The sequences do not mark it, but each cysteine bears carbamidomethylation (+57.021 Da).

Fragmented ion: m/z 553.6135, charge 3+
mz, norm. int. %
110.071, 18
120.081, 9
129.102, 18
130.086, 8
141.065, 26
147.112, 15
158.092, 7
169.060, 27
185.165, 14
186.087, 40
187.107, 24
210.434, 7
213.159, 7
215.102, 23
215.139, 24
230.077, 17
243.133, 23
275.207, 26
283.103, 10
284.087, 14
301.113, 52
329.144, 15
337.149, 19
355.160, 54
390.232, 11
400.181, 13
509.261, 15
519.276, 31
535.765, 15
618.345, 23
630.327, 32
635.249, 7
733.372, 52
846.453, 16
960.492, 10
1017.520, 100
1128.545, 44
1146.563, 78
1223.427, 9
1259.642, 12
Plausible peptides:
  ANDVIEGNIDVEDKK (99%)
Mods: none; Calculated mass: 1657.8159 Da; Share of listed intensity explained: 83%; Backbone bonds with an ion: 13 of 14; Source protein: Odorant binding protein 14 precursor (Obp14, A0A8U0WQC3); Order taken from the database: A1-N2
Matched peaks: 147.112 y1 +K, 275.207 y2 +K, 390.232 y3 +D, 519.276 y4 +E, 618.345 y5 +V, 733.372 y6 +D, 846.453 y7 +I, 960.492 y8 +N, 1017.520 y9 +G, 509.261 y9²⁺, 1146.563 y10 +E, 1259.642 y11 +I, 630.327 y11²⁺, 186.087 b2 +AN, 301.113 b3 +D, 400.181 b4 +V, 129.102 y1-H2O, 130.086 y1-NH3, 187.107 y3-NH3²⁺, 1128.545 y10-H2O, 169.060 b2-NH3, 283.103 b3-H2O, 284.087 b3-NH3, 158.092 a2, 185.165 internal VI-CO, 213.159 internal VI, 215.102 internal DV, 215.139 internal IE-CO, 230.077 internal ND, 243.133 internal IE, 329.144 internal NDV

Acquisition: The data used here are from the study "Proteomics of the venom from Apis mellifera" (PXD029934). Sample species: Apis mellifera. Experimental condition: material: crude venom. The protease here was trypsin. Spectrometer: Q Exactive HF-X.